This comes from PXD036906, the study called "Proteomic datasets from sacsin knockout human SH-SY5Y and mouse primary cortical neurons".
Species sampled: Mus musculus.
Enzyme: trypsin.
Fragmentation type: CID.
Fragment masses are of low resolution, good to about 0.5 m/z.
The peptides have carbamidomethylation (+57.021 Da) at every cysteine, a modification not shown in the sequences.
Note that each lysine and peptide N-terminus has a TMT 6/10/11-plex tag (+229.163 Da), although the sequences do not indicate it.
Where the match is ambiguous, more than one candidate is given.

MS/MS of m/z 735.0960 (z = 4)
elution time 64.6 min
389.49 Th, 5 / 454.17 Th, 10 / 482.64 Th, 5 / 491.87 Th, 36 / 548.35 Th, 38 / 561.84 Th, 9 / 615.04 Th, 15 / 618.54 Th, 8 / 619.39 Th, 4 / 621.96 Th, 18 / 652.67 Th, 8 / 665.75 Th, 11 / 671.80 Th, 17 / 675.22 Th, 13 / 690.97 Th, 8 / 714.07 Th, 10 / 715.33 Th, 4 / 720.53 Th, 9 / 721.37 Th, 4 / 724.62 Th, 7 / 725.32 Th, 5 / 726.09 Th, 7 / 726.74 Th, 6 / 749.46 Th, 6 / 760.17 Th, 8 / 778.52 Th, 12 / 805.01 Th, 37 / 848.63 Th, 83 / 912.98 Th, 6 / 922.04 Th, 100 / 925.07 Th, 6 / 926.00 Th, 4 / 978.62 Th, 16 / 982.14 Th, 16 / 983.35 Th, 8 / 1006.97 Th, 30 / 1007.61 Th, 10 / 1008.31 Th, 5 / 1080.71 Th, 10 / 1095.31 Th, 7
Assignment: SSSAESFGLFSCVINGEEHEQTHR [0.90]
Modified residues: only the fixed ones
Elemental formula: C121[13C]4H190N35[15N]O44S
Monoisotopic mass: 2936.3562 Da
Error: -0.4 ppm
Explained intensity: 65%
Bonds covered: 10 of 23
Protein's organism: Mus musculus
Measured neutral mass: 2936.355 Da
Labelled peaks:
| m/z | ion |
|---|---|
| 618.54 | y10++ |
| 675.22 | y11++ |
| 724.62 | y12++ |
| 805.01 | y13++ |
| 848.63 | y14++ |
| 922.04 | y15++ |
| 615.04 | y15+++ |
| 978.62 | y16++ |
| 652.67 | y16+++ |
| 1006.97 | y17++ |
| 1080.71 | y18++ |
| 720.53 | y18+++ |
| 749.46 | y19+++ |
| 690.97 | b5 |
| 925.07 | b7 |
| 982.14 | b8 |
| 1095.31 | b9 |
| 760.17 | b6-H2O |
| 561.84 | b4 or y9++ |
| 926.00 | b7 iso1 |